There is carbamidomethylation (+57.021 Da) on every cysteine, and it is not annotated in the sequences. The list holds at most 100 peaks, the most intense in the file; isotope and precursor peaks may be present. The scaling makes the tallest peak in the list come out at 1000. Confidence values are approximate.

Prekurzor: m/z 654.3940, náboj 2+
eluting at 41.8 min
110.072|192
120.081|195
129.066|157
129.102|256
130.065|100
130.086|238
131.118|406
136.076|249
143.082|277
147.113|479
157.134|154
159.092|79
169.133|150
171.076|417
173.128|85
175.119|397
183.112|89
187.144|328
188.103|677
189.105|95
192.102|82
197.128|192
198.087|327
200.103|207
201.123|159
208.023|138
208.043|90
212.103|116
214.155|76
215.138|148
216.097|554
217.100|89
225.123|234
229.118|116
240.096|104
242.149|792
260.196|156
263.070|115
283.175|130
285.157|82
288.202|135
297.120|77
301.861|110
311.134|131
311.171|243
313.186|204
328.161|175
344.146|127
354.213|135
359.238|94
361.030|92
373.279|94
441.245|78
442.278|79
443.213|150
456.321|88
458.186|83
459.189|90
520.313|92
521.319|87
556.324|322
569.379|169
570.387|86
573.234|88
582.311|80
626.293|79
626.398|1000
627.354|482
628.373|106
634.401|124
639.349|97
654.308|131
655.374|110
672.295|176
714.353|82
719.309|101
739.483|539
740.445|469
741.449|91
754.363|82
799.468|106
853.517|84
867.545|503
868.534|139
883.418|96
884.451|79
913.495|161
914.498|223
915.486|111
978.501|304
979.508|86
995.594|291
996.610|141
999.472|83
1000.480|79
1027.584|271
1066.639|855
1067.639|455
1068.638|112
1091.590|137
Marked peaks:
ion	m/z
y1	175.12
a2	214.16
b2-17	225.12
b2	242.15
y2	288.20
b3	313.19
int. QAQ	328.16
y3	359.24
b4	441.25
y5	569.38
y5 13C	570.39
y6	626.40
y7	739.48
y8	867.55
y9	995.59
y10	1066.64
y10 13C	1067.64
y10 13C2	1068.64
Match: LQAQQIGPIALR
Probability: 99%
Molecular formula: C58H102N18O16; Precursor mass error: +1.0 ppm; Bond coverage: 9 of 11; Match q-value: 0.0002; Measured neutral mass: 1306.773 Da; Order not shown by the fragments: L1-Q2, P8-I9

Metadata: Digestion of the proteins employed trypsin. Mass spectrometer: Q Exactive. Fragmentation method: HCD.